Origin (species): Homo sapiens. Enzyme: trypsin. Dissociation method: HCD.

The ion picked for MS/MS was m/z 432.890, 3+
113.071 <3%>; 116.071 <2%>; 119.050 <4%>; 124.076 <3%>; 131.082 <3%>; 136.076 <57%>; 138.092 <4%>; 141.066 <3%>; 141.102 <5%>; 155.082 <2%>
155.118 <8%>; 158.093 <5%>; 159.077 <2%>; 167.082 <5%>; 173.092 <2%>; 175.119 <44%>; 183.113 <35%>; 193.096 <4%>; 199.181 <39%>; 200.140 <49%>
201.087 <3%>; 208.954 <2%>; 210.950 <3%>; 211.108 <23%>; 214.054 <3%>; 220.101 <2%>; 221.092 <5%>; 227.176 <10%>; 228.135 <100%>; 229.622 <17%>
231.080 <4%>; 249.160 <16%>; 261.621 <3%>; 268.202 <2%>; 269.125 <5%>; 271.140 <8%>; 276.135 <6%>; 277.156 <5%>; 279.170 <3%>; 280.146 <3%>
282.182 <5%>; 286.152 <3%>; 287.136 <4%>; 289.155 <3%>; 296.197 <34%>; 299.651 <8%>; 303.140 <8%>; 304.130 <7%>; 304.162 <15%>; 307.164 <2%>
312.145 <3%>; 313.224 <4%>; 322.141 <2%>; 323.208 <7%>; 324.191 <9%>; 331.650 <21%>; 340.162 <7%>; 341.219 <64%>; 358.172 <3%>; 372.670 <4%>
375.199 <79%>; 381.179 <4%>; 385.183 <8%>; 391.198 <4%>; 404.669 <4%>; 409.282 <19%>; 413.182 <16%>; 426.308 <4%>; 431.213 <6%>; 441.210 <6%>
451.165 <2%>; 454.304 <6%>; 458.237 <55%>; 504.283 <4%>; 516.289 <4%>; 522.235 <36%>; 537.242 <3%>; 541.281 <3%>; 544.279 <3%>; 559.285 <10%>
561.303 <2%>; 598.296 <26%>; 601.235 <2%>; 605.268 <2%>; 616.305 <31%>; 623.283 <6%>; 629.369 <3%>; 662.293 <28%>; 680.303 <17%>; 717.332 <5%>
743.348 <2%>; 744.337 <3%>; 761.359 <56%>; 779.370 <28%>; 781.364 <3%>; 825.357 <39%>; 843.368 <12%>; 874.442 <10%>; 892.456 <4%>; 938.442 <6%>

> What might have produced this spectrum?
INLIYGTM[+15.9949]AER (prob. 90%)

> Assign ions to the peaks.
131.082 (internal GT-CO); 136.076 (Imm-Y); 141.066 (internal GT-H2O); 158.093 (y1-NH3); 159.077 (internal GT); 173.092 (internal AE-CO); 175.119 (y1); 193.096 (internal YG-CO); 199.181 (internal LI-CO); 200.140 (a2); 201.087 (internal AE); 211.108 (b2-NH3); 221.092 (internal YG); 227.176 (internal LI); 228.135 (b2); 229.622 (y4-CH4SO^2); 249.160 (internal IY-CO); 261.621 (y4^2); 277.156 (internal IY); 280.146 (y5-CH4SO^2); 286.152 (y2-H2O); 287.136 (y2-NH3); 303.140 (y5-H2O^2); 304.130 (internal YGT-H2O); 304.162 (y2); 312.145 (y5^2); 313.224 (a3); 322.141 (internal YGT); 323.208 (b3-H2O); 324.191 (b3-NH3); 331.650 (y6-H2O^2); 341.219 (b3); 358.172 (y3-NH3); 375.199 (y3); 413.182 (y7-H2O^2); 426.308 (a4); 454.304 (b4); 458.237 (y4-CH4SO); 504.283 (internal NLIY); 522.235 (y4); 559.285 (y5-CH4SO); 605.268 (y5-H2O); 616.305 (y6-CH4SO); 623.283 (y5); 662.293 (y6-H2O); 680.303 (y6); 779.370 (y7-CH4SO); 825.357 (y7-H2O); 843.368 (y7); 892.456 (y8-CH4SO); 938.442 (y8-H2O)

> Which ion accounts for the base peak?
mz=228.135; ion=b2; description=the first 2 residues (IN), charge 1+

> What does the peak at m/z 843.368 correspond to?
It is y7 at m/z 843.368: the last 7 residues (YGTMAER), charge 1+.